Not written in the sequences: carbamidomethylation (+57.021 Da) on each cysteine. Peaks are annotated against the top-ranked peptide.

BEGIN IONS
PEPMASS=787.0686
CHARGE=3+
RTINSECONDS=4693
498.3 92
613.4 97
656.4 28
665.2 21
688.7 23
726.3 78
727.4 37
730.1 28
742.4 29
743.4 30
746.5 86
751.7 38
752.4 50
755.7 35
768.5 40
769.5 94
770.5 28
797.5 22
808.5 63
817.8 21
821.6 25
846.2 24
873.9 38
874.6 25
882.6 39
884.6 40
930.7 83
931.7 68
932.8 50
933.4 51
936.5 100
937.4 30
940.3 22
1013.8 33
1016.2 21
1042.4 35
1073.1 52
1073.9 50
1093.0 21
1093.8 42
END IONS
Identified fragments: y4 = 498.3, y5 +D = 613.4, y7 +AL = 797.5, y8 +S = 884.6, b6 = 656.4, b7 +L = 769.5, b8 +L = 882.6, b15(2+) = 817.8, b16(2+) +L = 873.9, b20(2+) = 1093.0, b7 13C = 770.5
Possible peptides:
#1 TNDPDILLMDEAFSALDPLIR [good]
Calculated monoisotopic mass: 2358.1777 Da | Error: +2.7 ppm | Backbone bonds with an ion: 9 of 20 | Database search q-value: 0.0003 | Protein match: Glycine betaine transport ATP-binding protein OpuAA (opuAA, P46920) | Measured neutral mass: 2358.184 Da | Cleavage: one end was not made by the enzyme | Residues whose order the peaks leave open: T1-I6, M9-F13, P18-I20

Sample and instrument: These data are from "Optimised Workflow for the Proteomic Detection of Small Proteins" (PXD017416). Sampled organism(s): Bacillus subtilis subsp. subtilis str. 168. It compares small protein enrichment on small-pore solid phase material, alternative proteases to trypsin (Lys-C, Arg-C, chymotrypsin) and a proteogenomic search database, and applies the protocol to cells grown under 14 conditions. Sample details: strain: 168 trp+; material: cells (intracellular proteins); extract: Arg-C digest; method: LTQ Orbitrap Elite, CID. The digestion used trypsin. Peptides were fragmented with CID. Fragments were measured at unit resolution, so match them within 0.5 m/z.